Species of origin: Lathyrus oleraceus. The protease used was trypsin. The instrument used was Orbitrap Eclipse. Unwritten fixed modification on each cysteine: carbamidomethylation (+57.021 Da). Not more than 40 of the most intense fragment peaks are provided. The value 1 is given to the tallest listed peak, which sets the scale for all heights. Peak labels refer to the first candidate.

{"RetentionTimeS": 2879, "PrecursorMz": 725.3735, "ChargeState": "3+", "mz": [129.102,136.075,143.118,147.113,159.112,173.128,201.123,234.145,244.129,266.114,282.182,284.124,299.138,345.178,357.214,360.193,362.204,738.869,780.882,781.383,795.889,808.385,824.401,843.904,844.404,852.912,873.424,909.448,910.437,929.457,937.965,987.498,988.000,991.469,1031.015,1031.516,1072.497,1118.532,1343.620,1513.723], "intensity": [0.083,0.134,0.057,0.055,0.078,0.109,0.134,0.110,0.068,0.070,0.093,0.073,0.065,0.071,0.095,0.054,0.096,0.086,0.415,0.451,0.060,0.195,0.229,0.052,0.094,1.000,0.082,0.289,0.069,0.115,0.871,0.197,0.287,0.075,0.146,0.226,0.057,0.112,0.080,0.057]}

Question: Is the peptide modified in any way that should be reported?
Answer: No, none to report.

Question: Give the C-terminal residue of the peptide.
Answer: Lysine, written K.

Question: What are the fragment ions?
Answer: y1 147.113, y2 234.145, y3 362.204, y9 991.469, y13²⁺ 738.869, y14²⁺ 795.889, y15²⁺ 824.401, y16²⁺ 852.912, y17²⁺ 909.448, y18²⁺ 937.965, y19²⁺ 987.498, y20²⁺ 1031.015, b2 201.123, b4 357.214, y1-H2O 129.102, y3-NH3 345.178, y16-H2O²⁺ 843.904, y16-NH3²⁺ 844.404, y18-NH3²⁺ 929.457, b3-H2O 282.182, a2 173.128, internal SVG 244.129, y19²⁺ 13C 988.000, y20²⁺ 13C 1031.516

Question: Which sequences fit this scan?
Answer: LSVGLGGNSIERPTNTTDQSK, high

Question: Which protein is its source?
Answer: Stromal processing peptidase, chloroplastic (SPP, Q40983, Pisum sativum), residues 425 to 445 (other genes whose proteins hold it: 1).

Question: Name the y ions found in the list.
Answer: y1, y2, y3, y9, y13, y14, y15, y16, y17, y18, y19 and y20.

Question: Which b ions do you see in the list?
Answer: b2 and b4.

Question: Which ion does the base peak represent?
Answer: m/z 852.912: y16²⁺, the last 16 residues (GGNSIERPTNTTDQSK), charge 2+.